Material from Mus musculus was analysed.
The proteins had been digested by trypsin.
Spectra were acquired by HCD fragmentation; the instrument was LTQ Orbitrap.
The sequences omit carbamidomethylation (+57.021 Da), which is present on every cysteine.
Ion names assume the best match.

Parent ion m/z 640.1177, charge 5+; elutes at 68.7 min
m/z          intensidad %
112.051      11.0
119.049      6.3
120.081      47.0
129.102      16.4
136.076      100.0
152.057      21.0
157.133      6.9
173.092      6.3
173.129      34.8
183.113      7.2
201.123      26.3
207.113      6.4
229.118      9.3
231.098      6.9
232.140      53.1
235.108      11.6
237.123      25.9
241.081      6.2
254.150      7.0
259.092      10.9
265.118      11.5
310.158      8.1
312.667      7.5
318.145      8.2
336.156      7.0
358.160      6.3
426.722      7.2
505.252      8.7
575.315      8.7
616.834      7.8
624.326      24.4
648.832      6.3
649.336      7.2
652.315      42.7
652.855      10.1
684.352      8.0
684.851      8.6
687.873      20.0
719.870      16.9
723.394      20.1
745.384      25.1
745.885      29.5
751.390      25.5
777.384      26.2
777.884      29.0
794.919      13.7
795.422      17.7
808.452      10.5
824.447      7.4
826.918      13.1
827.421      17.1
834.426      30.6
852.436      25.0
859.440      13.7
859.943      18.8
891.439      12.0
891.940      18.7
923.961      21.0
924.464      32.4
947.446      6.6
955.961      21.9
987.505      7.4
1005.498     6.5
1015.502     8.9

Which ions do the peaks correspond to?
y(2) +GR: 232.140
y(10)++: 575.315
y(11)++ +M[Oxidation]: 648.832
y(12)++ +A: 684.352
y(13)++ +A: 719.870
y(14)++ +D: 777.384
y(15)++ +V: 826.918
y(16)++ +E: 891.439
y(17)++ +E: 955.961
y(18)++ +V: 1005.498
b(5): 505.252
b(6) +F: 652.315
b(7) +V: 751.390
b(8) +T: 852.436
b(8)++: 426.722
b(9) +Y: 1015.502
y(11)-CH4SO++: 616.834
y(13)-CH4SO++: 687.873
y(14)-CH4SO++: 745.384
y(15)-CH4SO++: 794.919
y(16)-CH4SO++: 859.440
y(17)-CH4SO++: 923.961
y(17)-NH3++: 947.446
b(8)-H2O: 834.426
a(6): 624.326
a(7): 723.394
a(8): 824.447
a(9): 987.505
internal AT: 173.092
internal VT-CO: 173.129
internal VT-H2O: 183.113
internal VT: 201.123
internal YA-CO: 207.113
internal VE: 229.118
internal EE-CO: 231.098
internal YA: 235.108
internal TY-CO: 237.123
internal EE-H2O: 241.081
internal EE: 259.092
internal TY: 265.118
internal TYA-H2O: 318.145
internal TYA: 336.156
internal VEE: 358.160
imm. F: 120.081
imm. Y: 136.076
y(11)++ iso1: 649.336
y(12)++ iso1: 684.851
y(14)-CH4SO++ iso1: 745.885
y(14)++ iso1: 777.884
y(15)-CH4SO++ iso1: 795.422
y(15)++ iso1: 827.421
y(16)-CH4SO++ iso1: 859.943
y(16)++ iso1: 891.940
y(17)-CH4SO++ iso1: 924.464

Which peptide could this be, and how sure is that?
1. SRGFGFVTYATVEEVDAAM[Oxidation]NARPHKVDGR	99%

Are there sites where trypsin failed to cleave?
Missed cleavages: 2; C-terminal to R2 and K25.

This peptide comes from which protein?
Heterogeneous nuclear ribonucleoprotein A1 (Hnrnpa1, P49312), residues 54 to 82.